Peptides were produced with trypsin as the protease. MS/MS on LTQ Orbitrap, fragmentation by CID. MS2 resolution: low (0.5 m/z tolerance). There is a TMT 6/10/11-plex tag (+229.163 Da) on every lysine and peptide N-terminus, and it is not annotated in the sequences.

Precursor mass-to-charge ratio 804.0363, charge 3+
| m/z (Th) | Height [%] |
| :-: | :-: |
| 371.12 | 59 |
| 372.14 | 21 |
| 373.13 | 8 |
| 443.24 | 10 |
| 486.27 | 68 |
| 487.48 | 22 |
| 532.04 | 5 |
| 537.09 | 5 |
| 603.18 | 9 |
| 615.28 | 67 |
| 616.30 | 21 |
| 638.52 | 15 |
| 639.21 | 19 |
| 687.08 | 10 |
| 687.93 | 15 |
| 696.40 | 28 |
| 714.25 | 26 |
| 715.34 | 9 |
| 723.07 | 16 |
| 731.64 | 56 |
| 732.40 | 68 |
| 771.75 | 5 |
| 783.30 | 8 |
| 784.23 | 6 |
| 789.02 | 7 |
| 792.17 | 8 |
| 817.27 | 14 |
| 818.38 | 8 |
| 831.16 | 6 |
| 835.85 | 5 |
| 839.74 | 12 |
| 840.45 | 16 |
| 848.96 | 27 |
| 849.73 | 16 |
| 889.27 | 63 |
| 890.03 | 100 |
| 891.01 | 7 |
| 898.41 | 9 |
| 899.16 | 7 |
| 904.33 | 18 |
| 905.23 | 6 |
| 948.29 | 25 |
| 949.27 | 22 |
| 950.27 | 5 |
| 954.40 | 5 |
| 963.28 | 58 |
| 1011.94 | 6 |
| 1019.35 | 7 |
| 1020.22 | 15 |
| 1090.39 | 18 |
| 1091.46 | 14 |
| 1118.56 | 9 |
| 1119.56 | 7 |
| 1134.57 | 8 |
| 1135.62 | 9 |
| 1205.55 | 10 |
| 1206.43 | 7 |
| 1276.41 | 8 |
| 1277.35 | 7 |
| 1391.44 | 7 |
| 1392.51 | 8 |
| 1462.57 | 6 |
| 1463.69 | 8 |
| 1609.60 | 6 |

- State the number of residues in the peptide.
  It has 21 residues.

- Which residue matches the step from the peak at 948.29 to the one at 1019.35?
  The interval measures 71.06 and matches alanine (A), residue mass 71.04.

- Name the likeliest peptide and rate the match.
  AAAGDSDSWDADAFSVEDPVR (confidence 0.99)

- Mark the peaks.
  371.12,y3+
443.24,b3+
486.27,y4+
603.18,y11++ or b10++
615.28,b5+ or y5+
639.21,b11++
696.40,b12++
714.25,y6+
715.34,y6+ isotope
731.64,b13++
783.30,y7-H2O+
817.27,b7+
818.38,b7+ isotope
839.74,b15-H2O++
848.96,b15++
889.27,b16-H2O++ or y16-H2O++
898.41,y16++ or b16++
904.33,b8+
905.23,b8+ isotope
948.29,y8+
963.28,b17++
1019.35,y9+
1020.22,b18++ or y19++
1090.39,b9+
1091.46,b9+ isotope
1118.56,b20++
1134.57,y10+
1205.55,y11+ or b10+
1276.41,b11+
1277.35,b11+ isotope
1391.44,b12+
1462.57,b13+
1609.60,b14+

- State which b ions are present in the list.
  b3, b7, b8, b9, b11, b12, b13, b14, b15, b17 and b20.

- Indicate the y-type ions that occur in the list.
  y3, y4, y6, y8, y9 and y10.

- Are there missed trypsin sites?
  None present.

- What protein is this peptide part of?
  Eukaryotic translation initiation factor 3 subunit J (EIF3J, O75822), residues 6 to 26.